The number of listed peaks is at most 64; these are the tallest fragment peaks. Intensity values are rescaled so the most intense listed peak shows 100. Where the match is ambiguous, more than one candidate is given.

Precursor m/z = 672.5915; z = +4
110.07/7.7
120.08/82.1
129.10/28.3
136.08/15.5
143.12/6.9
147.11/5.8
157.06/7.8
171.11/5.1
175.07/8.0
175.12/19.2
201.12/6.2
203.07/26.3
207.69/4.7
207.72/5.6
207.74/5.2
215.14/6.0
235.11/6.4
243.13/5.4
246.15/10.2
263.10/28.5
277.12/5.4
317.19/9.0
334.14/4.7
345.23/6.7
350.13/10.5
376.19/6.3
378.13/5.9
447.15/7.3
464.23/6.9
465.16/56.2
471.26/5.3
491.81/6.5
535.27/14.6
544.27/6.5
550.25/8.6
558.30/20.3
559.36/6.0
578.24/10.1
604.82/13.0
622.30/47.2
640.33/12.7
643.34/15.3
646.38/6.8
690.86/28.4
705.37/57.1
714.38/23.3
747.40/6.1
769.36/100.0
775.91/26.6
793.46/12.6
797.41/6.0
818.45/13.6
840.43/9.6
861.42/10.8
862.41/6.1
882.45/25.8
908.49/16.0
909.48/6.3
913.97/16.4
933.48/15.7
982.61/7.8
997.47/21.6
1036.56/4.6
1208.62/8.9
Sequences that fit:
  KQGTEVAM[Oxidation]FEGITAGDKDFSTLVAR: 99%
PTMs: oxidation on M8
Elemental formula: C116H187N31O40S
Calculated monoisotopic mass: 2686.3272 Da
Explained intensity: 36%
Order taken from the database: K1-E5, G15-D16, T21-L22
Labelled peaks:
120.08	b(2)-18(2+)
175.12	y(1)
246.15	y(2)
334.14	int. FEG
345.23	y(3)
350.13	int. DFS
544.27	b(5)
559.36	y(5)
604.82	y(11)(2+)
640.33	y(12)(2+)
643.34	b(6)
646.38	y(6)
690.86	y(13)(2+)
714.38	b(7)
747.40	y(14)(2+)
775.91	y(15)(2+)
793.46	y(7)
797.41	b(8)-64
840.43	y(16)(2+)
861.42	b(8)
908.49	y(8)
913.97	y(17)(2+)
1036.56	y(9)
1208.62	y(11)

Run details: Enzymatic digestion was performed using trypsin. The instrument in this experiment was Q Exactive; ions were fragmented by HCD.